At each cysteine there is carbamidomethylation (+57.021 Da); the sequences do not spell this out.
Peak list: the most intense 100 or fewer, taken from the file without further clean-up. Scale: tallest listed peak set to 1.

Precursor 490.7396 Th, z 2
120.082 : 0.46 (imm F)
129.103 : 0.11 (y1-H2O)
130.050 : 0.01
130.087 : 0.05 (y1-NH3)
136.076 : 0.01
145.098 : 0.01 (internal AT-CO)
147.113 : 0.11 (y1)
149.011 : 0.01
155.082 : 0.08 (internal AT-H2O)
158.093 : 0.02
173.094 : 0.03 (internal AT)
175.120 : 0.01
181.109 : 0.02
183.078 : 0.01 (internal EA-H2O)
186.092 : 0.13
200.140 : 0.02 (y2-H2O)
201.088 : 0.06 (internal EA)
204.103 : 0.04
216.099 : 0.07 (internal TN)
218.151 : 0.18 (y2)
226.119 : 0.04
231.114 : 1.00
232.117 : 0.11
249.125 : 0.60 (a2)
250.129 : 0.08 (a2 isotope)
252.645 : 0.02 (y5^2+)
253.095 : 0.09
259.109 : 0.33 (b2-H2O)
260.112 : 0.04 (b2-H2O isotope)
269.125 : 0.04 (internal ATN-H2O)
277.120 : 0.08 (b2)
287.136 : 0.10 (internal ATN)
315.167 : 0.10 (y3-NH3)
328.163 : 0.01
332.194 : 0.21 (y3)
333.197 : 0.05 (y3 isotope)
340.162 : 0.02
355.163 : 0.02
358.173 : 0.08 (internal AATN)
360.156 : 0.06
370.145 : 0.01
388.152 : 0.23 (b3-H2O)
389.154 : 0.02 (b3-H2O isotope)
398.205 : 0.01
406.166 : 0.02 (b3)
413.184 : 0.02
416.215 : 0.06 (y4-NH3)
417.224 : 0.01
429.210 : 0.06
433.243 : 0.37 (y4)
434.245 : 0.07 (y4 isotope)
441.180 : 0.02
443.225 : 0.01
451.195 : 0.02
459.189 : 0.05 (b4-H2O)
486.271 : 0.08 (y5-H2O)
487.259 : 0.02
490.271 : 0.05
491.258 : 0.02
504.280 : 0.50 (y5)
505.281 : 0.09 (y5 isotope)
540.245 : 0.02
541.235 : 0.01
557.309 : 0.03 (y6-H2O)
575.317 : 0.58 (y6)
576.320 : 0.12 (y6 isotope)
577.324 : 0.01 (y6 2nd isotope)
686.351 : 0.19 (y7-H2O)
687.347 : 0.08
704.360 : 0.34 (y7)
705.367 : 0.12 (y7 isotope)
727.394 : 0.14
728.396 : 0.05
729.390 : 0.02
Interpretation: EFEAATNAK
P(correct): 99%
Mods: none
Molecular formula: C42H65N11O16
Theoretical neutral mass: 979.4611 Da
Precursor error: +3.6 ppm
Matched intensity: 72%
Bonds covered: 7 of 8
Measured neutral mass: 979.465 Da

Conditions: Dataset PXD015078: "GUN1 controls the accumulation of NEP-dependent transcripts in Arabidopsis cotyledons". Organism of origin: Arabidopsis thaliana. Recorded for this sample: strain: Col-0; genotype: wild type; material: seedlings (cotyledons); treatment: none (no lincomycin); time: 6 days after sowing; extract: soluble protein fraction. Proteolytic enzyme: trypsin. The data come from Q Exactive.